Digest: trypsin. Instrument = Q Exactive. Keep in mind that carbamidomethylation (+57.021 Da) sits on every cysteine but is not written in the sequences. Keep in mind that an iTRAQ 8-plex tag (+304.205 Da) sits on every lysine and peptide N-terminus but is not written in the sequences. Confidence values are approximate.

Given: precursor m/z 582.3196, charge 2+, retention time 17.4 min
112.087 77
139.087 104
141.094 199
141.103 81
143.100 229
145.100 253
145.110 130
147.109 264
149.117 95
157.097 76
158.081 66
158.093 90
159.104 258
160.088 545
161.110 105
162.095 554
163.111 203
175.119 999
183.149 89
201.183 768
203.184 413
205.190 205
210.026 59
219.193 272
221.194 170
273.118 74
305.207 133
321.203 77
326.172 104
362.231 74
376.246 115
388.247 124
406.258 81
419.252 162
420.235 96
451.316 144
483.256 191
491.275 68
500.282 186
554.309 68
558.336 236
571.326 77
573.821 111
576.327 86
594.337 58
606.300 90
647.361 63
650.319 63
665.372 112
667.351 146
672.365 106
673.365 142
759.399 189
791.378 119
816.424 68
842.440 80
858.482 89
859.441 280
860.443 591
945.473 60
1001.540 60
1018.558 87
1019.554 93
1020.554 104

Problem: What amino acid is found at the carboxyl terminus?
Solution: Arginine, symbol R.

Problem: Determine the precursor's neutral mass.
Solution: By the relation M = (m/z − 1.00728) × 2, M is 1162.625 Da.

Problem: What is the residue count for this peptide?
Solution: Its length is 8 residues.

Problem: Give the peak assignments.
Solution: {"y1": 175.119, "y5": 558.336, "y6": 673.365, "b1": 376.246, "b2": 491.275, "b3": 606.300, "b5": 791.378, "y1-NH3": 158.093, "imm(R-NH3)": 112.087}

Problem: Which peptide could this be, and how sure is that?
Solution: ADDANVVR - high, 95%